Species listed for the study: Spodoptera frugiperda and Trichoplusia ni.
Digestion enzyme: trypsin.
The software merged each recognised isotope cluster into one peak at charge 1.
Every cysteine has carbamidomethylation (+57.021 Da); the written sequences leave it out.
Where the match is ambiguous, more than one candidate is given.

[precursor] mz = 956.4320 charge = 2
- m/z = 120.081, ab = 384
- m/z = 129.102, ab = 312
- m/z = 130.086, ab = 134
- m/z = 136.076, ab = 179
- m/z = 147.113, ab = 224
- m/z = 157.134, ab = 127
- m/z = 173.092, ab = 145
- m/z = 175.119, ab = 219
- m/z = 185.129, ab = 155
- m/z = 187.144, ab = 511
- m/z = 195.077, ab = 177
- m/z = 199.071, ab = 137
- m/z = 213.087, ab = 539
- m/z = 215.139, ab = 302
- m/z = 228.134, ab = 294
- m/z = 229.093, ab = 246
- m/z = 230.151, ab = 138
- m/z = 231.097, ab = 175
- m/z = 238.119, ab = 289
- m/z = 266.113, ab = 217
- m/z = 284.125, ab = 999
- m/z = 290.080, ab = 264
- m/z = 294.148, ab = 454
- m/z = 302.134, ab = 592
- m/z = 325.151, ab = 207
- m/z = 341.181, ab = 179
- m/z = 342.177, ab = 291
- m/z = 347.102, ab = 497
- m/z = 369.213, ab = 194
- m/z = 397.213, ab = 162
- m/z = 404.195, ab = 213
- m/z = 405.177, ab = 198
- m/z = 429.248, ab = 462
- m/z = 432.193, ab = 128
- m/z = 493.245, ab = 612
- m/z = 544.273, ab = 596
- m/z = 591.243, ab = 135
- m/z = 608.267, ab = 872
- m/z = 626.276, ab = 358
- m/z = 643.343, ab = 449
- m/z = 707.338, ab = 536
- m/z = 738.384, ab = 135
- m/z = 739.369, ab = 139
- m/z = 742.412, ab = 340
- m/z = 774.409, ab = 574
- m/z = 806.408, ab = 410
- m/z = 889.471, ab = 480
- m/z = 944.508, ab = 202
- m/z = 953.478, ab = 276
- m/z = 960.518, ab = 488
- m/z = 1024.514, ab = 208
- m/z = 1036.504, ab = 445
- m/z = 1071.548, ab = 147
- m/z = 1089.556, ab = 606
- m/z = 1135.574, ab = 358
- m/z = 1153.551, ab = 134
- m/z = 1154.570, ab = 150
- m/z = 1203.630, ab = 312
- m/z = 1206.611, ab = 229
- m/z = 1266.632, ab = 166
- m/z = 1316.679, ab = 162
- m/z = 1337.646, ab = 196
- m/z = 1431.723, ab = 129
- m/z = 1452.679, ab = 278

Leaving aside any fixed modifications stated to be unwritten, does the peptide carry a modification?
No modifications to list.

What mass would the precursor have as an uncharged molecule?
Mass (neutral) 1910.849 Da, computed as (m/z − 1.00728) × 2.

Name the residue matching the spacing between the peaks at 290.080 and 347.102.
The step is 57.022; glycine (G) has residue mass 57.021 and matches it.

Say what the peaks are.
y1 (175.119); y7 (774.409); y9 (1036.504); y10 (1135.574); y11 (1206.611); y12 (1337.646); y13 (1452.679); b2 (290.080); b3 (347.102); immonium F (120.081)

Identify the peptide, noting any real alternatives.
1. CEGIDMAVFDGLVENSR [0.99]

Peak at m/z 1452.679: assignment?
The m/z 1452.679 peak is y13, meaning the last 13 residues (DMAVFDGLVENSR), charge 1+.

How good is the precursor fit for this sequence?
A theoretical m/z of 956.4324 puts the error at -0.4 ppm.